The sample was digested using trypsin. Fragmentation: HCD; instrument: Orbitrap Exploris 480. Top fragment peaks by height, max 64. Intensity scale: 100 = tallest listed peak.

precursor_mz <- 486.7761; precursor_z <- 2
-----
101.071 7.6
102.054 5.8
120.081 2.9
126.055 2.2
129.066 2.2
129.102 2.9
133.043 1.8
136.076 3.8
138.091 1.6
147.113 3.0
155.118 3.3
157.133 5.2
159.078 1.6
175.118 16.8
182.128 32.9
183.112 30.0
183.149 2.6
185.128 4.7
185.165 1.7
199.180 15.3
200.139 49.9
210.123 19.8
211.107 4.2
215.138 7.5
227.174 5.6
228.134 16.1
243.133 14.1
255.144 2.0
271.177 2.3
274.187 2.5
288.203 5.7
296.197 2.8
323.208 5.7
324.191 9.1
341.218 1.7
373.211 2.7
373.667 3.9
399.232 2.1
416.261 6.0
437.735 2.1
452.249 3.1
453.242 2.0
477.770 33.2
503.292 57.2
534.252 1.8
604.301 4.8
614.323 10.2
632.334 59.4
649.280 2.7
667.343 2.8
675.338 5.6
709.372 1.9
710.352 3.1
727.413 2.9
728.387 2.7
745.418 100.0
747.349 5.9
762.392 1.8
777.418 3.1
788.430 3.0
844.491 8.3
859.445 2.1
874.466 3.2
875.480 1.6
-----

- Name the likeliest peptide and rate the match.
  QVLESQIR, firm, 99%

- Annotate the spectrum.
  - y1 +R, 175.118
- y2 +I, 288.203
- y3 +Q, 416.261
- y4 +S, 503.292
- y5 +E, 632.334
- y6 +L, 745.418
- y6²⁺, 373.211
- y7 +V, 844.491
- b2 +QV, 228.134
- b3 +L, 341.218
- y2-NH3, 271.177
- y3-NH3, 399.232
- y5-H2O, 614.323
- y6-H2O, 727.413
- y6-NH3, 728.387
- b2-H2O, 210.123
- b2-NH3, 211.107
- b3-H2O, 323.208
- b3-NH3, 324.191
- b4-H2O, 452.249
- b6-H2O, 667.343
- a1, 101.071
- a2, 200.139
- precursor-H2O²⁺, 477.770
- internal LE-CO, 215.138
- internal LE, 243.133
- immonium E, 102.054